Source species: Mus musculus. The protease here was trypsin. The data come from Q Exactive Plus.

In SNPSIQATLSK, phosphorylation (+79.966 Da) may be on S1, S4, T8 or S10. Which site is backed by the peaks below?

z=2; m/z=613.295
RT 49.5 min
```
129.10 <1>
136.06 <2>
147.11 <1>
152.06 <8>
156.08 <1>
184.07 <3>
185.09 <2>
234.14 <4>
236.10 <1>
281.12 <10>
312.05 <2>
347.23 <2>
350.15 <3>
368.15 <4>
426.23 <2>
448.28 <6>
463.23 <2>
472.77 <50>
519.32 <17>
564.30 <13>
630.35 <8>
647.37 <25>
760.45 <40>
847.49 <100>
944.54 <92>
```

y9^2+ at 472.77, y8 at 847.49 and y9 at 944.54: consistent with S1, not with S4. Judged by y9^2+ at 472.77, y8 at 847.49 and y9 at 944.54, the fit is to S1 and not to T8. Agreement with y9^2+ at 472.77, y8 at 847.49 and y9 at 944.54 is found for S1 but not for S10. Result: site S1, S(ph)NPSIQATLSK.

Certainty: near certain
Fragment matches:
ion	m/z
y8	847.49
y9	944.54
y9^2+	472.77
y7	760.45
y6	647.37
y5	519.32
prec-H3PO4^2+	564.30
b3-H3PO4	281.12
y6-NH3	630.35
y4	448.28
y2	234.14
b4-H3PO4	368.15
b2-H3PO4	184.07
y3	347.23
PSIQ internal	426.23
PS internal	185.09
y1-H2O	129.10
y1	147.11